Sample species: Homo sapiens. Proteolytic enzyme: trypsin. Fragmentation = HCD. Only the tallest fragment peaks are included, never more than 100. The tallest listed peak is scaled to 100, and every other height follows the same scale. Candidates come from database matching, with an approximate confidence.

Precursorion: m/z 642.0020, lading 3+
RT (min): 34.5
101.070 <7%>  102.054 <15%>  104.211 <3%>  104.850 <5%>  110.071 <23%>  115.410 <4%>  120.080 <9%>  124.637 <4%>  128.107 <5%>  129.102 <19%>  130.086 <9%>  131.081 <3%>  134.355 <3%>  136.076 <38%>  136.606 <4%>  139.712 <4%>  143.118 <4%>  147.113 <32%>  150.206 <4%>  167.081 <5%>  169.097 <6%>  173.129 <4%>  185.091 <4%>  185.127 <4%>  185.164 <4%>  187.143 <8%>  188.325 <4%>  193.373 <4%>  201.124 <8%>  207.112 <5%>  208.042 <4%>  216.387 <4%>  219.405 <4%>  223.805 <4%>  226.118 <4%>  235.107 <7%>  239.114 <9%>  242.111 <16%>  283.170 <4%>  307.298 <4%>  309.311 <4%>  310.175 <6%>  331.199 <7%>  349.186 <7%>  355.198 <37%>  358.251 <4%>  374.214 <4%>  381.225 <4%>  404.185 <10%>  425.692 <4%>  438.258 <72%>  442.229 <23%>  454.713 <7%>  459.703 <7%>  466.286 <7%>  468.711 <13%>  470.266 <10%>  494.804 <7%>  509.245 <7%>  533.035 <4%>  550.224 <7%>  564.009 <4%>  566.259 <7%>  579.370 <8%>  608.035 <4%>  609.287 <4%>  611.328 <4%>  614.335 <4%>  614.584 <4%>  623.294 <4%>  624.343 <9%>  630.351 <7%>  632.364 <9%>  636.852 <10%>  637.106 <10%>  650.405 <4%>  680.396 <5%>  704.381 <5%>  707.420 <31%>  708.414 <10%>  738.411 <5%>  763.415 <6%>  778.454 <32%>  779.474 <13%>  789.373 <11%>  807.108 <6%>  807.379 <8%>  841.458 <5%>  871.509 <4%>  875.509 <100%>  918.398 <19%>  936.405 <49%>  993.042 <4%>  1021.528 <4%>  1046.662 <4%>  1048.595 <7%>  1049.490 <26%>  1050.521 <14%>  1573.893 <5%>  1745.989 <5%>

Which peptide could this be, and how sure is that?
- (+42.01)-LSHEGPGSELPAGALYRK (almost certain)

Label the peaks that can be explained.
E immonium 102.054; H immonium 110.071; a1 128.107; y1-H2O 129.102; y1-NH3 130.086; Y immonium 136.076; y1 147.113; internal-PA 169.097; internal-AL 185.127; internal-PAG 226.118; y7-NH3^2 381.225; b8^2 404.185; y8^2 438.258; b9-H2O^2 459.703; y3 466.286; b9^2 468.711; y9^2 494.804; b4 509.245; b5 566.259; y4 579.370; b12^2 609.287; y5 650.405; y6 707.420; y7 778.454; b8 807.379; y8 875.509; b9-H2O 918.398; b9 936.405; b10 1049.490

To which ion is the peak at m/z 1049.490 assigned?
The annotation at m/z 1049.490 is b10, which stands for the first 10 residues (LSHEGPGSEL), charge 1+.

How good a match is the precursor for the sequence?
Theoretical m/z = 642.0023, thus error = -0.4 ppm.

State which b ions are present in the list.
b4, b5, b8, b9, b10 and b12.

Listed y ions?
y1, y3, y4, y5, y6, y7, y8 and y9.